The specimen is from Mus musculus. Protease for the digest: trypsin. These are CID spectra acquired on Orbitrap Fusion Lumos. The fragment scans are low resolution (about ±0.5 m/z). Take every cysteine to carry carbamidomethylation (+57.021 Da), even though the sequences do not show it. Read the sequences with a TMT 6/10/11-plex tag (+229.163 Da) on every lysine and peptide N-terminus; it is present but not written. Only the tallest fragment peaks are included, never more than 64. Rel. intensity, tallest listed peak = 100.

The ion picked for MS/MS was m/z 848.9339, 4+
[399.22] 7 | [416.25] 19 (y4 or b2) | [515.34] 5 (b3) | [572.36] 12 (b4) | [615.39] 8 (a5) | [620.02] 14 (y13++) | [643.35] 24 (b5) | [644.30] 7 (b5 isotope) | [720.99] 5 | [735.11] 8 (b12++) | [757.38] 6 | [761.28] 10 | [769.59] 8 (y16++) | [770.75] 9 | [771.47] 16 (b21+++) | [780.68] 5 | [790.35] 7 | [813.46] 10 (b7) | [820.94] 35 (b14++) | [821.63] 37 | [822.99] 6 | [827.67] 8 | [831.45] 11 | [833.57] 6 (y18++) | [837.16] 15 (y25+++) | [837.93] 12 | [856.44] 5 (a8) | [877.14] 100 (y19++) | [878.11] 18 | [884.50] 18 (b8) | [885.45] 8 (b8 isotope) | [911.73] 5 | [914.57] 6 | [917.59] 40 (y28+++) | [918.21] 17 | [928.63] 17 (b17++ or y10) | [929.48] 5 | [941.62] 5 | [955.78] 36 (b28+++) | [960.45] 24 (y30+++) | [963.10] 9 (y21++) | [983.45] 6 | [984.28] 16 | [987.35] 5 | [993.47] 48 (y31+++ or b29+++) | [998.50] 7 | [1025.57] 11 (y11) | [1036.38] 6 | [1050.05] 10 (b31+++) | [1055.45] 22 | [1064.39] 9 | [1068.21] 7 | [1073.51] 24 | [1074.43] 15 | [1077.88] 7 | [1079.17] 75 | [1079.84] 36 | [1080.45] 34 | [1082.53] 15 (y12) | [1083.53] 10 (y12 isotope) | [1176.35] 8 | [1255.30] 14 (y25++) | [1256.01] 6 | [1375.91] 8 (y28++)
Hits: {"GEVGAP(ox)GAP(ox)GGKGDSGAP(ox)GERGPP(ox)GTAGIP(ox)GAR": "moderate"}
Observed mass: 3391.706 Da